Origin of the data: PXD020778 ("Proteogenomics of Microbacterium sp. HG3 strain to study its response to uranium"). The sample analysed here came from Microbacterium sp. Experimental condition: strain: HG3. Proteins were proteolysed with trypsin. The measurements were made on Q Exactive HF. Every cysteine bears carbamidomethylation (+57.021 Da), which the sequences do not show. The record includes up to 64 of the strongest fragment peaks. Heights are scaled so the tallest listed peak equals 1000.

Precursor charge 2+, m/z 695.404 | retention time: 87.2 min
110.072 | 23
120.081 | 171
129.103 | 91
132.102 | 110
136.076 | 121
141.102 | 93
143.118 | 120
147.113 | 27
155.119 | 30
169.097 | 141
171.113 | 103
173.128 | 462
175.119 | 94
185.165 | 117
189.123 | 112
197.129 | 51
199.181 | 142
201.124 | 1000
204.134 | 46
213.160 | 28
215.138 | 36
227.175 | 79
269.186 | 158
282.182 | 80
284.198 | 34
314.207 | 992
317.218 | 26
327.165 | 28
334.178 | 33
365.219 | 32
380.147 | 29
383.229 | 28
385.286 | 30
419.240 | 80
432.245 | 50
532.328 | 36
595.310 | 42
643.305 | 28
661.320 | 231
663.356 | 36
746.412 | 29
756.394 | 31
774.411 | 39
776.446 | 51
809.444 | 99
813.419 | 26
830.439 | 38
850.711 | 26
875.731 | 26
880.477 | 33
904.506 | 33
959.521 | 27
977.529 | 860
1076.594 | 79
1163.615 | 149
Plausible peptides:
1. SLLVPALTYDIGK	0.99
Modified residues: none | Molecular formula: C65H108N14O19 | Calculated mass: 1388.7915 Da | Share of listed intensity explained: 78% | Backbone bonds with an ion: 10 of 12 | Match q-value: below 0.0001 | Residues the ladder does not order: S1-L2, L7-T8
Annotated peaks:
* 129.103 = y1-H2O
* 136.076 = Y immonium
* 141.102 = int. PA-CO
* 143.118 = int. IG-CO
* 147.113 = y1
* 169.097 = int. PA
* 171.113 = int. IG
* 173.128 = a2
* 185.165 = int. LV-CO
* 197.129 = int. VP
* 199.181 = int. LL-CO
* 201.124 = b2
* 204.134 = y2
* 213.160 = int. LV
* 215.138 = int. LT
* 227.175 = int. LL
* 282.182 = int. PAL
* 314.207 = b3
* 317.218 = y3
* 380.147 = int. TYD
* 383.229 = int. PALT
* 432.245 = y4
* 595.310 = y5
* 661.320 = int. PALTYD
* 809.444 = y7
* 880.477 = y8
* 959.521 = y9-H2O
* 977.529 = y9
* 1076.594 = y10